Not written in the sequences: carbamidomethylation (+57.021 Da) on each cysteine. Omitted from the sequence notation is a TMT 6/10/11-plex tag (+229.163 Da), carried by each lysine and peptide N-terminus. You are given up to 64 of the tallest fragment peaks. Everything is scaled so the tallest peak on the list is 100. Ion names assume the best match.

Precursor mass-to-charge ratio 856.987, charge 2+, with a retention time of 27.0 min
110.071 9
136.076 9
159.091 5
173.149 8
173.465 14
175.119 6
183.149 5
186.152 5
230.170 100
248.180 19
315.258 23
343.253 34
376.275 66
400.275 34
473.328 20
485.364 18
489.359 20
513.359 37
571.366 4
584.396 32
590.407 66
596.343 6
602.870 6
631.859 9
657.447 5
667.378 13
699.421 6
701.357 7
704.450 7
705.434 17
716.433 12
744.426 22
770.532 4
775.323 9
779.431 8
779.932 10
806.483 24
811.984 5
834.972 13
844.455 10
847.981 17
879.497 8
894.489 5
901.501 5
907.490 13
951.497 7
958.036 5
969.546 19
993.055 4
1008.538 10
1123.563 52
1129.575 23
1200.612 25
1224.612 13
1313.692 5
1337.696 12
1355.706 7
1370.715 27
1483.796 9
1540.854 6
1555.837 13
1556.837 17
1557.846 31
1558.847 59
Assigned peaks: 376.275 [y1], 489.359 [y2], 590.407 [y3], 705.434 [y4], 806.483 [y5], 969.546 [y6], 1129.575 [y7], 1200.612 [y8], 1313.692 [y9], 1370.715 [y10], 343.253 [b1], 400.275 [b2], 513.359 [b3], 584.396 [b4], 744.426 [b5], 907.490 [b6], 1008.538 [b7], 1123.563 [b8], 1224.612 [b9], 1337.696 [b10], 315.258 [a1], 485.364 [a3], 716.433 [a5], 879.497 [a6], 847.981 [precursor-H2O++], 136.076 [Y immonium], 230.170 [intact tag]
Peptide call: LGLACYTDTLK, 99%
Modifications: only the fixed ones
Formula: C71[13C]8H131N15[15N]2O22S
Theoretical neutral mass: 1711.9584 Da
Share of listed intensity explained: 66%
Backbone bonds with an ion: 10 of 10
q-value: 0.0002
Taxon: Chaetomium thermophilum
Order not fixed by the main ion series: none

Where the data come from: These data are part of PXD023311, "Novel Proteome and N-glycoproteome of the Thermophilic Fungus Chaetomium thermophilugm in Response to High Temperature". Sample species: Thermochaetoides thermophila. Conditions of this sample: strain: CGMCC 3.17990; material: mycelium; medium: CCM medium; time: 3 days growth; temperature: 30, 50 and 55 °C mixed in one TMT set; fraction: 15. The proteins underwent trypsin digestion. Instrument: Q Exactive Plus; fragmentation: HCD.